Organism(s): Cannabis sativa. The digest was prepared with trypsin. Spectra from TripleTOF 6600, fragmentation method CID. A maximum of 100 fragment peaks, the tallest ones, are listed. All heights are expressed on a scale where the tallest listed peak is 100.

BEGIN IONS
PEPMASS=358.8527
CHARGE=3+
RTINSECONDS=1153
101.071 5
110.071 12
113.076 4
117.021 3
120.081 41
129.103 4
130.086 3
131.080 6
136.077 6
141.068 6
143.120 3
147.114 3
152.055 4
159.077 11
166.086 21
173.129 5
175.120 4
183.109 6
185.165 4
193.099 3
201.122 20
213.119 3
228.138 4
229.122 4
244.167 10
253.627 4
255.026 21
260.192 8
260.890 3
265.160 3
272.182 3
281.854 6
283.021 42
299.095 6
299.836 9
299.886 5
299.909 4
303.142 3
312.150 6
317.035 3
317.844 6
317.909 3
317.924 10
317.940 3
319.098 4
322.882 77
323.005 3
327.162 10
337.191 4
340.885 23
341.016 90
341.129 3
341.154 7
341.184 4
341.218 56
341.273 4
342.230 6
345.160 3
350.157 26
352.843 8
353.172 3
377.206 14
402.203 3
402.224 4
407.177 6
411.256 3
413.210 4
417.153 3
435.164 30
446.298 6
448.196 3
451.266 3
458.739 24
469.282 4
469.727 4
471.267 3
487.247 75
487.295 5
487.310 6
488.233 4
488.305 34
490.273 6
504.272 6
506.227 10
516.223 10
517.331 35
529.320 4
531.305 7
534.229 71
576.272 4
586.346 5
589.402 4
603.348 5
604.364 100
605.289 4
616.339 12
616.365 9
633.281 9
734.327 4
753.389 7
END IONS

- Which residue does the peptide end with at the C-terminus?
  K = lysine.

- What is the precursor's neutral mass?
  It comes to 1073.536 Da, via (m/z − 1.00728) × 3.

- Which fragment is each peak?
  - y8++, 487.247
- y3+, 341.218
- imm F, 120.081
- y7++, 458.739
- y6++, 377.206
- imm H, 110.071
- y5+, 616.339
- b2+, 159.077
- y2+, 244.167
- parent-H2O+++, 352.843
- imm Y, 136.077
- a2+, 131.080
- b2-H2O+, 141.068
- imm Q, 101.071
- y1-H2O+, 129.103
- y4+, 469.282
- b6+, 734.327
- y1-NH3+, 130.086
- y1+, 147.114
- parent-NH3+++, 353.172
- internal-YHF, 448.196
- y4-H2O+, 451.266

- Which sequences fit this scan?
  TGYHFQPPK
Match confidence: 0.99

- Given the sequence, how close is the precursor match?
  theoretical_mz=358.8504; error=+6.4 ppm.

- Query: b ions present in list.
  b2 and b6.

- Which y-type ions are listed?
  y1, y2, y3, y4, y5, y6, y7 and y8.

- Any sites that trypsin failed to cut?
  It has none.